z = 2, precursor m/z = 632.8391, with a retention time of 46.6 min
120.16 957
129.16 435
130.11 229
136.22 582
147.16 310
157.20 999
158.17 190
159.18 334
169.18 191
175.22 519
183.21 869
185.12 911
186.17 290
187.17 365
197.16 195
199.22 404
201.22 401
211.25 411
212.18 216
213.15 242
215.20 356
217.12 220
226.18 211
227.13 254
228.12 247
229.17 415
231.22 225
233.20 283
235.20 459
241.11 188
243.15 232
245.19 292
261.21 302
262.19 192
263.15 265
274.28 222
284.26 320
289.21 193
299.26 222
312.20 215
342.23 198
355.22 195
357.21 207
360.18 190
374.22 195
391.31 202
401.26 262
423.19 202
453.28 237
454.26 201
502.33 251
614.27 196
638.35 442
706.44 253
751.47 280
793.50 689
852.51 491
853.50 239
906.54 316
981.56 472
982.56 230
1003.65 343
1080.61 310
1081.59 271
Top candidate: AIVETLANFMR
Confidence: confident, 99%
Mods: none | Backbone bonds with an ion: 7 of 10 | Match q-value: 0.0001 | Observed mass: 1263.664 Da
Matched peaks:
a2: 157.20
imm F: 120.16
b2: 185.12
y1: 175.22
y7: 852.51
y8: 981.56
y5: 638.35
b3: 284.26
y9: 1080.61
y6: 751.47
y9 iso1: 1081.59
y7 iso1: 853.50
y3: 453.28
y8 iso1: 982.56
y2-NH3: 289.21

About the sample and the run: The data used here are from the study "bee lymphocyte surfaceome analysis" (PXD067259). The sample was sourced from Apis mellifera. Sample details: material: hemocytes; extract: cell-surface tryptic shaving peptides. The protease here was trypsin. These are HCD spectra acquired on Orbitrap Exploris 240. Fragments were measured at unit resolution, so match them within 0.5 m/z.